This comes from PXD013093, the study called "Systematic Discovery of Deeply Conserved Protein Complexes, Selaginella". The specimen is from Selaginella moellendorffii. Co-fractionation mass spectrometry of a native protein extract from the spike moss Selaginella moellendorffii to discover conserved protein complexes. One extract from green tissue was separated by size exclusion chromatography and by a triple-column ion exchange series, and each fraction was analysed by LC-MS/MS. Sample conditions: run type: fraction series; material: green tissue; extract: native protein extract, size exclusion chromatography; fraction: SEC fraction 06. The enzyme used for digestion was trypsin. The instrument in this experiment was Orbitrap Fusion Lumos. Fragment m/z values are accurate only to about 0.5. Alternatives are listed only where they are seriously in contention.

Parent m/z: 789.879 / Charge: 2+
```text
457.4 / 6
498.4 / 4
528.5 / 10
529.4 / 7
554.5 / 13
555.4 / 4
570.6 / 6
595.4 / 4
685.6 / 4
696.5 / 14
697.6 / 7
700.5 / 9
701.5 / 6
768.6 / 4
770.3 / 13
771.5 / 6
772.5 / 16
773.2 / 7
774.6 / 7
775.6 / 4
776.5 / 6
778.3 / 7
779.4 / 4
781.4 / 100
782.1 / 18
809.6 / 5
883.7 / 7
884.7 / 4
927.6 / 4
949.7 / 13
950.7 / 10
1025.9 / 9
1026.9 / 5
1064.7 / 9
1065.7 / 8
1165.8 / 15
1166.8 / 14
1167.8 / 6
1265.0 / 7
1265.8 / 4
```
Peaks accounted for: 457.4 (y_3) | 498.4 (b_4-NH3) | 570.6 (y_4) | 685.6 (y_5) | 768.6 (y_6-H2O) | 776.5 (b_6-NH3) | 781.4 (precursor-H2O++) | 949.7 (y_7) | 950.7 (y_7 isotope) | 1064.7 (y_8) | 1165.8 (y_9) | 1265.0 (y_10) | 1265.8 (y_10 isotope)
Best candidate: QWVTDYTDIFYK [0.99]
Chemical formula: C76H103N15O22; Calculated mass: 1577.7402 Da; Explained intensity: 46%; Bonds covered: 7 of 11; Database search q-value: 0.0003; Residues the ladder does not order: Q1-W2, Y6-T7, F10-K12